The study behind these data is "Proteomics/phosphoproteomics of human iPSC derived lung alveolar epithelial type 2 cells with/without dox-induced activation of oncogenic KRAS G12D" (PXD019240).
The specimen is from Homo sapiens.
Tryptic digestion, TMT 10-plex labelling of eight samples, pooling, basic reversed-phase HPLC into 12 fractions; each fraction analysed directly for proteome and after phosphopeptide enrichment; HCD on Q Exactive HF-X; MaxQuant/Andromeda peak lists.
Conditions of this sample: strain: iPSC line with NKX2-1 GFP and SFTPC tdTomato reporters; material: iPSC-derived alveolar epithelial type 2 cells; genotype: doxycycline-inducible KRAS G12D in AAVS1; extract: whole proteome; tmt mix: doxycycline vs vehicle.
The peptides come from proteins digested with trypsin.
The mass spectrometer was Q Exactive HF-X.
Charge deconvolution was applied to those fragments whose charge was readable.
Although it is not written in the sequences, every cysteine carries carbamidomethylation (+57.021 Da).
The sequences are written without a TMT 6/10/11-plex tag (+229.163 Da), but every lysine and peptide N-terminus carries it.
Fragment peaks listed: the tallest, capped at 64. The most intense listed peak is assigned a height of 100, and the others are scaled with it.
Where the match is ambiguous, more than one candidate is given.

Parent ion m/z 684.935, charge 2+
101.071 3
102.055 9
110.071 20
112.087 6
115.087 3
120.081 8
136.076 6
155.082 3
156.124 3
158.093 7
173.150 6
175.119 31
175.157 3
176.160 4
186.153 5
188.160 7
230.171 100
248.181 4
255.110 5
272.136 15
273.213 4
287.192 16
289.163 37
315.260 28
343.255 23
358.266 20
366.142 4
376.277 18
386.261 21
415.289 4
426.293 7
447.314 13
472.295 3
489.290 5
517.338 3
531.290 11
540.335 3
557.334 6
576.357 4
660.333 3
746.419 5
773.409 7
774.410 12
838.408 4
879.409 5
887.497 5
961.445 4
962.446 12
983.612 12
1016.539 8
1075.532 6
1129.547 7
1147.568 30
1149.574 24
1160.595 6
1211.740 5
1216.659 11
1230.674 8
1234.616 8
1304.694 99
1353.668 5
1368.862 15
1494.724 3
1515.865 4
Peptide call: GVPGPATLAK - favoured, 70%
Precursor neutral mass: 1367.855 Da
Ion assignments:
230.171	intact tag
287.192	b(1)
358.266	a(2)
376.277	y(1)
386.261	b(2)
447.314	y(2)
540.335	b(4)
983.612	y(8)
1368.862	parent